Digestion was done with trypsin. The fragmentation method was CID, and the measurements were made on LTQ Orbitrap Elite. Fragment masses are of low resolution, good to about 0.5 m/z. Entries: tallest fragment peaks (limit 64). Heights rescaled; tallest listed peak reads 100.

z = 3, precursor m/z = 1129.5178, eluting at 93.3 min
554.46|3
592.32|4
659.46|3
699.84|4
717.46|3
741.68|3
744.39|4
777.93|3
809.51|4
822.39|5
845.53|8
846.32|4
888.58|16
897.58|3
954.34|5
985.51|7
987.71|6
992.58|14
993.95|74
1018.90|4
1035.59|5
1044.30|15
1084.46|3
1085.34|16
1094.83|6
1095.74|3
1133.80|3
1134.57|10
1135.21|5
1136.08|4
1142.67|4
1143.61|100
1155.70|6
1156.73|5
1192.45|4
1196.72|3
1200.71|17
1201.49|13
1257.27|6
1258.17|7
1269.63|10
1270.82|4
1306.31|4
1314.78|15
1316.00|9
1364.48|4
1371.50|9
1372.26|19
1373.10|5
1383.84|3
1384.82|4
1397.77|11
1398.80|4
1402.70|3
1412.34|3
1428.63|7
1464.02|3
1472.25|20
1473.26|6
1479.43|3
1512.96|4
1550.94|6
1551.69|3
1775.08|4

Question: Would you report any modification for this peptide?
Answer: No, nothing to report.

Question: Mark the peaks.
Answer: y6 = 744.39, y7 = 845.53, y8 = 992.58, y16++ = 993.95, y17++ = 1044.30, b11-H2O = 1084.46, y18++ = 1094.83, y9 = 1155.70, y9 13C = 1156.73, y20++ = 1200.71, y21++ = 1257.27, y10 = 1269.63, y10 13C = 1270.82, y22++ = 1314.78, y23++ = 1371.50, y11 = 1397.77, y11 13C = 1398.80, y27++ = 1550.94

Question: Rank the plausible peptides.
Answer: NGDGTSLNDLDPTTPDNFDKNYFTNLEVNR - 0.99

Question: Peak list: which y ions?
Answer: y6, y7, y8, y9, y10, y11, y16, y17, y18, y20, y21, y22, y23 and y27.